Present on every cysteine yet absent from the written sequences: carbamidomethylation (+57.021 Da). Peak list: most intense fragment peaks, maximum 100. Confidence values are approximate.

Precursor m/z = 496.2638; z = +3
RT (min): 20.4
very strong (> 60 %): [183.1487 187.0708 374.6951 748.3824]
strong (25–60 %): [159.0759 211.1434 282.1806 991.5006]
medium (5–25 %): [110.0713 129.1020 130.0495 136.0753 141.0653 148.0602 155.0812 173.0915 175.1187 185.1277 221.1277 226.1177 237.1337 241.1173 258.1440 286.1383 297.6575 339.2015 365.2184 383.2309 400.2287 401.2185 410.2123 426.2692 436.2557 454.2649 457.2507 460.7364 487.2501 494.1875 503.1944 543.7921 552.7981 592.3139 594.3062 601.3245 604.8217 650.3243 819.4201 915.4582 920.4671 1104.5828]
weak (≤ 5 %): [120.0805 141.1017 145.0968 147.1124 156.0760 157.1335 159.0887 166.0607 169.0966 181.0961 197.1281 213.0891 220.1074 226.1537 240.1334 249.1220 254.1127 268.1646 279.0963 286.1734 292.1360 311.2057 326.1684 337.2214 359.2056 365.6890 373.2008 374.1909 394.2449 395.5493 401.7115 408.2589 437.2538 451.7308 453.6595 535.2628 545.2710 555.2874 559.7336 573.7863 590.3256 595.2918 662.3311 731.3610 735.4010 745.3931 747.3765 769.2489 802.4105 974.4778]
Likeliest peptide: DAVPLATAPGHGPQR, probability 0.99
PTMs: none
Chemical formula: C64H103N21O20
Cleavages seen: 12 of 14
From protein: Tyrosine-protein kinase receptor UFO (AXL, P30530)
Protein positions: 176-190
Species: Homo sapiens
Measured neutral mass: 1485.770 Da
Order taken from the database: D1-A2, P13-Q14
Marked peaks:
748.3824 y_7
183.1487 int. PL-CO
187.0708 b_2
374.6951 y_7²⁺
211.1434 int. PL
159.0759 a_2
991.5006 y_10
282.1806 int. PLA
920.4671 y_9
401.2185 y_12³⁺
457.2507 y_4
819.4201 y_8
552.7981 y_11²⁺
410.2123 y_8²⁺
601.3245 y_12²⁺
110.0713 imm. H
286.1383 b_3
297.6575 y_5²⁺
460.7364 y_9²⁺
175.1187 y_1
155.0812 int. PG
487.2501 y_10-H2O²⁺
226.1177 int. PQ
594.3062 y_5
400.2287 y_3
454.2649 int. PLATA
173.0915 int. AT
258.1440 a_3
543.7921 y_11-H2O²⁺
1104.5828 y_11
592.3139 y_12-H2O²⁺
185.1277 int. LA
731.3610 y_7-NH3
145.0968 int. AT-CO
451.7308 y_9-H2O²⁺
268.1646 int. AVP
286.1734 int. LAT
169.0966 int. AP
141.1017 int. AP-CO
157.1335 int. LA-CO
197.1281 int. VP
974.4778 y_10-NH3
326.1684 y_6²⁺

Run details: Sample: Homo sapiens. The sample: material: urine; clinical group: healthy; extract: protein fraction (ultrafiltration retentate, digested); fraction: fraction 6; method: LC-MS/MS, Q Exactive. The fragmentation method was HCD.